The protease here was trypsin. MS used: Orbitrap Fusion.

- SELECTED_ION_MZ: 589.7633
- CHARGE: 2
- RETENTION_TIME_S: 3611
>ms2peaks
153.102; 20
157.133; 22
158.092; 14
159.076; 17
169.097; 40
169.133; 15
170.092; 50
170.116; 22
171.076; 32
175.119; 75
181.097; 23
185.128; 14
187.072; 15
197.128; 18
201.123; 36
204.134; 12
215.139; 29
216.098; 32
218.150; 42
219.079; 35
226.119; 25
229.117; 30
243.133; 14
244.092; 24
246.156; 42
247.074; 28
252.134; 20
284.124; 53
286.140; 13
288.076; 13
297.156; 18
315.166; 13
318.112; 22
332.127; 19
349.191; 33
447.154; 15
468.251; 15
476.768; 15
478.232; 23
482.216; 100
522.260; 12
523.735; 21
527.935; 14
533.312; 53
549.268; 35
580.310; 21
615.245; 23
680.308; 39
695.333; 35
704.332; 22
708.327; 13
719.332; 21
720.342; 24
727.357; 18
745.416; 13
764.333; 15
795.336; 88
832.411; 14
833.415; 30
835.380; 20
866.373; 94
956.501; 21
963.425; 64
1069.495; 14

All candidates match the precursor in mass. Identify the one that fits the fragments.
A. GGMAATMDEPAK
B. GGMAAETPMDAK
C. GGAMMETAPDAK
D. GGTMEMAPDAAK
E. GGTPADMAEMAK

Option E. Matched fragment ions of the b and y series: 1 for A, 1 for B, 1 for C, 4 for D and 10 for E.

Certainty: confident, 99%
Assigned peaks:
y2-NH3	201.123
b3	216.098
y2	218.150
PAD internal	284.124
ADM internal	318.112
MAE internal	332.127
y3	349.191
DMAE internal	447.154
y4	478.232
y9^2	482.216
y10-H2O^2	523.735
y5	549.268
PADMAE internal	615.245
y6	680.308
y7	795.336
y8	866.373
y9	963.425